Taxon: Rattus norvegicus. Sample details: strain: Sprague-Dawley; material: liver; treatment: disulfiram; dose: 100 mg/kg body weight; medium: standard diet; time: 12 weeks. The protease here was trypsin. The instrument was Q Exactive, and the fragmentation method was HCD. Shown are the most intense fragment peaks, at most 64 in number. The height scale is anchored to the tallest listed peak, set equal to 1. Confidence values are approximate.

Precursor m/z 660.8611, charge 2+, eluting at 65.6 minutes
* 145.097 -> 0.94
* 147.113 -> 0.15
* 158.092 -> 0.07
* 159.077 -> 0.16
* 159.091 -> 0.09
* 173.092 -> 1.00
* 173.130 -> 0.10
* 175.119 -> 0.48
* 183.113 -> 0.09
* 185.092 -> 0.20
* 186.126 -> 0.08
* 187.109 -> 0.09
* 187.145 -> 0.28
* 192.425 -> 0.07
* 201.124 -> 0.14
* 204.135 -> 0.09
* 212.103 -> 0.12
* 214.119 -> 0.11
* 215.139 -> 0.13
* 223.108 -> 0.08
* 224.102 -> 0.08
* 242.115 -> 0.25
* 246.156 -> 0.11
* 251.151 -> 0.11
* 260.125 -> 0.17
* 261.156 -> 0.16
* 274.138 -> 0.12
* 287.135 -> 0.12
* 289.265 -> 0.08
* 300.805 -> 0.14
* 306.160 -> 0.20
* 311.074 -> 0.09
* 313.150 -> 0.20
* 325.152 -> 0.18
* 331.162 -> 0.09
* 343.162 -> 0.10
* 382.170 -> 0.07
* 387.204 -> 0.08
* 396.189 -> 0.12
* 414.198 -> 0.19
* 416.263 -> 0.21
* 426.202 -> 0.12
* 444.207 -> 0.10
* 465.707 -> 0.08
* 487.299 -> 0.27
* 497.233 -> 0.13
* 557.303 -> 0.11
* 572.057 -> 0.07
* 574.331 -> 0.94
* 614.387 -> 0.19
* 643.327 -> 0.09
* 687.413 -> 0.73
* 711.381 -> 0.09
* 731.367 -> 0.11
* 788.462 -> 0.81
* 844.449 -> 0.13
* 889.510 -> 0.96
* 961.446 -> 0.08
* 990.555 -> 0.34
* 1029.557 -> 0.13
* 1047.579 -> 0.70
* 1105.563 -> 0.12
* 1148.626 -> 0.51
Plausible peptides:
- TATGTTTLSAGLAR - very strong
Molecular formula: C54H97N17O21 | Precursor neutral mass: 1319.708 Da
Matched peaks:
  145.097 a2
  158.092 y1-NH3
  159.077 TG internal
  173.092 b2
  173.130 LS-CO internal
  175.119 y1
  183.113 LS-H2O internal
  187.145 TL-CO internal
  201.124 LS internal
  215.139 TL internal
  242.115 TGT-H2O internal
  246.156 y2
  260.125 TGT internal
  274.138 b3
  313.150 b4-H2O
  331.162 b4
  414.198 b5-H2O
  416.263 y4
  487.299 y5
  557.303 y6-NH3
  574.331 y6
  687.413 y7
  788.462 y8
  889.510 y9
  990.555 y10
  1047.579 y11
  1148.626 y12